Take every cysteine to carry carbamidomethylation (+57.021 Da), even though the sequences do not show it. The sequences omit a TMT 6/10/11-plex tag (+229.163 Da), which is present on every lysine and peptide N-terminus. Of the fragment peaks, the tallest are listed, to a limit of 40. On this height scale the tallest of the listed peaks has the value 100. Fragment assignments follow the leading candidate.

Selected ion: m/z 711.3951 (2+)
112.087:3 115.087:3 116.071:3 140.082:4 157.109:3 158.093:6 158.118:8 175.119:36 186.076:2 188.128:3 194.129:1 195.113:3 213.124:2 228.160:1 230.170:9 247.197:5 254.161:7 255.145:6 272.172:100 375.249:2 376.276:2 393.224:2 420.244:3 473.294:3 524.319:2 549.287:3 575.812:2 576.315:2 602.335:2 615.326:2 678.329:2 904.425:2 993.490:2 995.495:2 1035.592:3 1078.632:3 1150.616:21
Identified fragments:
y1+: 175.119
y2+: 272.172
b1+: 420.244
b2+: 549.287
b3+: 678.329
b4+: 1035.592
b5+: 1150.616
b5++: 575.812
y1-H2O+: 157.109
y1-NH3+: 158.093
y2-H2O+: 254.161
y2-NH3+: 255.145
int(KD): 473.294
int(EKD): 602.335
immonium R-NH3: 112.087
whole tag: 230.170
b5++ 13C: 576.315
Putative peptide: W[+3.9949]EEKDPR (90%)
Modifications: oxidation to kynurenine on W1; Monoisotopic mass: 1420.7716 Da; Taxon: Mus musculus; Precursor neutral mass: 1420.776 Da; Residues the ladder does not order: none

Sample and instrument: The biological material was derived from Mus musculus. Experimental condition: strain: C57BL/6 background; material: tibialis anterior muscle; health: mixed: healthy and Duchenne muscular dystrophy models; time: 80 weeks of age; multiplexed genotypes: wild type, mdx, mdx52 (3 mice each); fraction: IEF fraction 59. For digestion, trypsin was used. Spectra were acquired by HCD fragmentation; the instrument was Q Exactive.